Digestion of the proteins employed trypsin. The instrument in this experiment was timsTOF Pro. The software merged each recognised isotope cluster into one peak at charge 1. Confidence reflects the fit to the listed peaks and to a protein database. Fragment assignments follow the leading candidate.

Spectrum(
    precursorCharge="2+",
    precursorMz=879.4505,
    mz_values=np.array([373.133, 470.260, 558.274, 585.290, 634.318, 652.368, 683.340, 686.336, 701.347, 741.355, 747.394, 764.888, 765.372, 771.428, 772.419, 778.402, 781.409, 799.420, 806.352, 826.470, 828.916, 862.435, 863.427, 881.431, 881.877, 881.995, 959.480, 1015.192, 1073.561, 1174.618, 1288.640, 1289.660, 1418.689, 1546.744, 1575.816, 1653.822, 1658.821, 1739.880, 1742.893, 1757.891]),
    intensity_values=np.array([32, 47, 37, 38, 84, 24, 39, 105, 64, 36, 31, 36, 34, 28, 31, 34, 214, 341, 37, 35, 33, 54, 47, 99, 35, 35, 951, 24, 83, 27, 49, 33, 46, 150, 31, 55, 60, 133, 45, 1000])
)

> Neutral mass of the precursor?
1756.886 Da, which is the difference m/z − 1.00728 multiplied by 2.

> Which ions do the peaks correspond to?
1757.891 parent, 959.480 y7, 799.420 b7, 781.409 b7-H2O, 686.336 b6, 634.318 y4, 1658.821 y13, 862.435 y6, 1288.640 y10, 470.260 b4, 585.290 b5, 373.133 int(QED), 747.394 y5, 771.428 a7

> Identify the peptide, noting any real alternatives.
VLQEDTLPDLHTK(hib)Y
Conf.: fairly high, 90%

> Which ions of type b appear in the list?
b4, b5, b6 and b7.

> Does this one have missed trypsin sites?
Zero.

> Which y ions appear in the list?
y4, y5, y6, y7, y10 and y13.

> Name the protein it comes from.
Basigin (Bsg, P18572), residues 177 to 190.